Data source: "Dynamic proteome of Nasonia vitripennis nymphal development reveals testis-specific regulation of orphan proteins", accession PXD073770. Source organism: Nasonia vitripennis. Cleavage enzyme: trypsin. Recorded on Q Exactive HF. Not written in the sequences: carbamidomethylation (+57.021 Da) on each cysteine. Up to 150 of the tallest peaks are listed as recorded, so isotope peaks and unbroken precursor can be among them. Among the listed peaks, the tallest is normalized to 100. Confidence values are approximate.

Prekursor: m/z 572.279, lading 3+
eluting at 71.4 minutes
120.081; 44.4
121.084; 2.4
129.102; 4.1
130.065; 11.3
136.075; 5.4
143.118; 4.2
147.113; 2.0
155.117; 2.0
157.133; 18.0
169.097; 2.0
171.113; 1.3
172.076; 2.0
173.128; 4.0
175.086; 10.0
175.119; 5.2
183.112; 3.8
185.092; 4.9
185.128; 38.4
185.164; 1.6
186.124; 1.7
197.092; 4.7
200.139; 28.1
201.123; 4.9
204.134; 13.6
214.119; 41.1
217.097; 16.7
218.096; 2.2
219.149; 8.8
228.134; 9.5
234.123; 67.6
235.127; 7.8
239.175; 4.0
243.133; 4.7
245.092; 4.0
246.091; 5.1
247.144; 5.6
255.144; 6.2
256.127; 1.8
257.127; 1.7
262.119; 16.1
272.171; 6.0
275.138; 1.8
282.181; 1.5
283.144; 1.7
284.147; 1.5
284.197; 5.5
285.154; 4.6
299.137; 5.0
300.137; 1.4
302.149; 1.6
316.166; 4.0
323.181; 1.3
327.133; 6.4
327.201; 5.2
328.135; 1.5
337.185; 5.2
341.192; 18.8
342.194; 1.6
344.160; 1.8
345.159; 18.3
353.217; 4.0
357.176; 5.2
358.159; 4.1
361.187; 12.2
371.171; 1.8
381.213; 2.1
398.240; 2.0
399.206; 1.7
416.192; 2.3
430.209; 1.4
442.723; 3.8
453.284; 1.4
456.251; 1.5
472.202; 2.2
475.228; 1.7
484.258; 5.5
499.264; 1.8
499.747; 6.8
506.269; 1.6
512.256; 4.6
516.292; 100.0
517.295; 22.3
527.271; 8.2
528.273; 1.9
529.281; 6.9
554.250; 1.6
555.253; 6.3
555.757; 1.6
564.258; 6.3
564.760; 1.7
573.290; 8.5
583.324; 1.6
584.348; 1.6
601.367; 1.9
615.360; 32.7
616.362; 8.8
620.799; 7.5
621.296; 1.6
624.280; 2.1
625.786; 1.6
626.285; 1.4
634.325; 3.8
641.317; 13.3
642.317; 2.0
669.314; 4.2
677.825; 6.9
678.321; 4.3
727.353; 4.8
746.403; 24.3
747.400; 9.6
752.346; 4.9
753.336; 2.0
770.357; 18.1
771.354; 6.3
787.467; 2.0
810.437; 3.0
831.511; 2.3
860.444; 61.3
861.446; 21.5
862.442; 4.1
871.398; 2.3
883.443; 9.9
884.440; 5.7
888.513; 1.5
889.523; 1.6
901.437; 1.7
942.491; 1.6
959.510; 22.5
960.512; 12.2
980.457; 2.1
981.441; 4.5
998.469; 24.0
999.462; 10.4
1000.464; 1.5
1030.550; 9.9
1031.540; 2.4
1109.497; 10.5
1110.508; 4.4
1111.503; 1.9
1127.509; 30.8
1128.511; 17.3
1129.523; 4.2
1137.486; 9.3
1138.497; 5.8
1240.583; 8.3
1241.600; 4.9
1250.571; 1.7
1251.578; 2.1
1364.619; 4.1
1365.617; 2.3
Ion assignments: imm F 120.081, imm F isotope 121.084, y1-H2O 129.102, y1 147.113, y2-H2O 186.124, y2 204.134, a2 234.123, a2 isotope 235.127, b2-NH3 245.092, b2 262.119, y3-H2O 323.181, int VNI 327.201, y3 341.192, y3 isotope 342.194, b3-NH3 344.160, int NIE 357.176, int IED 358.159, b3 361.187, int NIED 472.202, b4 475.228, y4 527.271, y4 isotope 528.273, y9-H2O++ 555.253, y9-H2O++ isotope 555.757, y9++ 564.258, y9++ isotope 564.760, y10++ 620.799, y10++ isotope 621.296, y5 641.317, y5 isotope 642.317, y11-NH3++ 669.314, y11++ 677.825, y11++ isotope 678.321, y12++ 727.353, y6-H2O 752.346, y6-NH3 753.336, y6 770.357, y6 isotope 771.354, y7 883.443, y7 isotope 884.440, y8-H2O 980.457, y8-NH3 981.441, y8 998.469, y9-H2O 1109.497, y9-H2O isotope 1110.508, y9-H2O 2nd isotope 1111.503, y9 1127.509, y9 isotope 1128.511, y9 2nd isotope 1129.523, y10 1240.583
Call: NFVNIEDLENWHGK, probability 0.99
Explained intensity: 36%
Cleavages seen: 12 of 13
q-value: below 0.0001
Protein: transketolase (100115215, A0A7M7G1J0)
Species: Nasonia vitripennis
Order not fixed by the main ion series: N1-F2